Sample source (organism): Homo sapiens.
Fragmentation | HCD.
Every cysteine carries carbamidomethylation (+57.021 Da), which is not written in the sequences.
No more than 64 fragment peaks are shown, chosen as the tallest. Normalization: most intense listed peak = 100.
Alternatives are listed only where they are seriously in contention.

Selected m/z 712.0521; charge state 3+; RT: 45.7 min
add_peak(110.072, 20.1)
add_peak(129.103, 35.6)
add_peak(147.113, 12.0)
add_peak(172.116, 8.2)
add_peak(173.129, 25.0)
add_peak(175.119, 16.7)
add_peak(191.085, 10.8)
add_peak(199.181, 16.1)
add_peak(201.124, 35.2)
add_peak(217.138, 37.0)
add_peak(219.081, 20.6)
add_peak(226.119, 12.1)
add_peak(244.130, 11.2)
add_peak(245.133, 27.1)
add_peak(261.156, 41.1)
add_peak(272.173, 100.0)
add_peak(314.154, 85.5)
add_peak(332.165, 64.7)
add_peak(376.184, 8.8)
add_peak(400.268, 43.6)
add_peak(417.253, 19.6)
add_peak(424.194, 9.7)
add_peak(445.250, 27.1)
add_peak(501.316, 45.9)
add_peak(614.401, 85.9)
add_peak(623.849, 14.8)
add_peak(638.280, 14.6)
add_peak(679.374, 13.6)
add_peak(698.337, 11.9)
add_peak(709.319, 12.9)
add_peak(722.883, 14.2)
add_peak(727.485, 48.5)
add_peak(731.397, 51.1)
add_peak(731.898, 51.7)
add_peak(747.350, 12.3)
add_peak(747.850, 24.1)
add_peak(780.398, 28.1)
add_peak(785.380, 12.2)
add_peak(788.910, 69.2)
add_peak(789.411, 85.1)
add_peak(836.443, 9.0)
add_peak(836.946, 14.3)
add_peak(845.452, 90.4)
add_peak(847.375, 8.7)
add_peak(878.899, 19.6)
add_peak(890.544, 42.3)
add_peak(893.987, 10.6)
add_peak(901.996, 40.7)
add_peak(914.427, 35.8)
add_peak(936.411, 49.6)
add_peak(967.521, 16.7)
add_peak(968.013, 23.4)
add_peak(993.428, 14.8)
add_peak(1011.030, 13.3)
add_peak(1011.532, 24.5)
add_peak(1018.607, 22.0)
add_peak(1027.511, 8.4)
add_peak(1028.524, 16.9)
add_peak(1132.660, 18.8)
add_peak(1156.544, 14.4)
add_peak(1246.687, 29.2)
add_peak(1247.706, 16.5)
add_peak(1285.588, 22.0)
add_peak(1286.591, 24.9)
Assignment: LSMLIDSQNNQYILTKPR
P(correct): 99%
PTMs: none | Formula: C93H156N26O29S | Precursor mass error: +4.3 ppm | Intensity explained: 72% | Bond coverage: 16 of 17 | Source protein: Transmembrane and coiled-coil domain-containing protein 3 (TMCO3, Q6UWJ1) | Taxon: Homo sapiens | Measured neutral mass: 2133.134 Da | Residues the ladder does not order: S7-Q8
Ion assignments:
add_peak(110.072, 20.1) = n/a
add_peak(129.103, 35.6) = n/a
add_peak(147.113, 12.0) = n/a
add_peak(172.116, 8.2) = n/a
add_peak(173.129, 25.0) = a2
add_peak(175.119, 16.7) = y1
add_peak(191.085, 10.8) = int. SM-28
add_peak(199.181, 16.1) = n/a
add_peak(201.124, 35.2) = b2
add_peak(217.138, 37.0) = int. ML-28
add_peak(219.081, 20.6) = int. SM
add_peak(226.119, 12.1) = n/a
add_peak(244.130, 11.2) = n/a
add_peak(245.133, 27.1) = int. ML
add_peak(261.156, 41.1) = n/a
add_peak(272.173, 100.0) = y2
add_peak(314.154, 85.5) = b3-18
add_peak(332.165, 64.7) = b3
add_peak(376.184, 8.8) = n/a
add_peak(400.268, 43.6) = y3
add_peak(417.253, 19.6) = a4
add_peak(424.194, 9.7) = n/a
add_peak(445.250, 27.1) = b4
add_peak(501.316, 45.9) = y4
add_peak(614.401, 85.9) = y5
add_peak(623.849, 14.8) = y10^2
add_peak(638.280, 14.6) = n/a
add_peak(679.374, 13.6) = y11-17^2
add_peak(698.337, 11.9) = n/a
add_peak(709.319, 12.9) = n/a
add_peak(722.883, 14.2) = y12-17^2
add_peak(727.485, 48.5) = y6
add_peak(731.397, 51.1) = y12^2
add_peak(731.898, 51.7) = y12^2+i
add_peak(747.350, 12.3) = n/a
add_peak(747.850, 24.1) = n/a
add_peak(780.398, 28.1) = y13-17^2
add_peak(785.380, 12.2) = n/a
add_peak(788.910, 69.2) = y13^2
add_peak(789.411, 85.1) = y13^2+i
add_peak(836.443, 9.0) = y14-18^2
add_peak(836.946, 14.3) = y14-17^2
add_peak(845.452, 90.4) = y14^2
add_peak(847.375, 8.7) = n/a
add_peak(878.899, 19.6) = n/a
add_peak(890.544, 42.3) = y7
add_peak(893.987, 10.6) = n/a
add_peak(901.996, 40.7) = y15^2
add_peak(914.427, 35.8) = n/a
add_peak(936.411, 49.6) = n/a
add_peak(967.521, 16.7) = y16^2
add_peak(968.013, 23.4) = n/a
add_peak(993.428, 14.8) = n/a
add_peak(1011.030, 13.3) = y17^2
add_peak(1011.532, 24.5) = y17^2+i
add_peak(1018.607, 22.0) = y8
add_peak(1027.511, 8.4) = n/a
add_peak(1028.524, 16.9) = n/a
add_peak(1132.660, 18.8) = y9
add_peak(1156.544, 14.4) = n/a
add_peak(1246.687, 29.2) = y10
add_peak(1247.706, 16.5) = n/a
add_peak(1285.588, 22.0) = n/a
add_peak(1286.591, 24.9) = n/a
Likely interfering peptide: AADRLEEEIEEHAFDDNK, charge 3, m/z 710.99; its peaks: 147.113 is y1, 261.156 is y2, 376.184 is y3, 638.280 is y5, 709.319 is y6, 785.380 is b7, 914.427 is b8, 1027.511 is b9, 1285.588 is b11